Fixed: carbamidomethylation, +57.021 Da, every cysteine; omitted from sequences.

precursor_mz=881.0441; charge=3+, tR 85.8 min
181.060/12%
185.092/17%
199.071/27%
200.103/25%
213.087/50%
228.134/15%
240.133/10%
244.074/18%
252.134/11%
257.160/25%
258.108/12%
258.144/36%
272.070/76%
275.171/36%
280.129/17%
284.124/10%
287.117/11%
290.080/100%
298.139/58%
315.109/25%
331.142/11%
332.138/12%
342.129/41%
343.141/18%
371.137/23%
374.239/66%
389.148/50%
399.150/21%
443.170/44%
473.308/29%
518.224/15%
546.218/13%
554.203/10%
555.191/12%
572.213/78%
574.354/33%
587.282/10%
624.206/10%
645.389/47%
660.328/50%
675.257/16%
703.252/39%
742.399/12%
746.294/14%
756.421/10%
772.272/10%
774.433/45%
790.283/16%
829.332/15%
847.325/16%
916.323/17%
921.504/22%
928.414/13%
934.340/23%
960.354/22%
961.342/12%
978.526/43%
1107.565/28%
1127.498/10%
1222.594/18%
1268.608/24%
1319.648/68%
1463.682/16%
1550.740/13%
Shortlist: {"ECVPGCQEMSGSPDEGFEATVVQK": 0.99}
Molecular formula: C108H169N29O42S3
Error: -1.4 ppm
Neutral mass: 2640.110 Da
Stretches of unproven order: E1-C2, P4-C6, Q7-E8, S10-S12, Q23-K24
Peaks accounted for: 185.092: internal SP, 213.087: internal PD, 228.134: internal VQ, 257.160: y2-H2O, 258.108: internal QE, 258.144: y2-NH3, 272.070: b2-H2O, 275.171: y2, 290.080: b2, 315.109: internal PGC, 342.129: internal PDE, 371.137: b3-H2O, 374.239: y3, 389.148: b3, 399.150: internal PDEG, 443.170: internal PGCQ, 473.308: y4, 546.218: internal PDEGF, 572.213: internal PGCQE, 574.354: y5, 645.389: y6, 660.328: y12++, 675.257: a6, 703.252: b6, 756.421: y7-H2O, 774.433: y7, 921.504: y8, 960.354: b8, 978.526: y9, 1107.565: y10, 1222.594: y11, 1319.648: y12, 1550.740: y15

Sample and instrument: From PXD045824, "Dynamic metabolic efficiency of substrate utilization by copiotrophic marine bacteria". The study's record names Alteromonas macleodii and Ruegeria pomeroyi DSS-3. Proteins were proteolysed with trypsin. For these measurements the instrument was Orbitrap Fusion.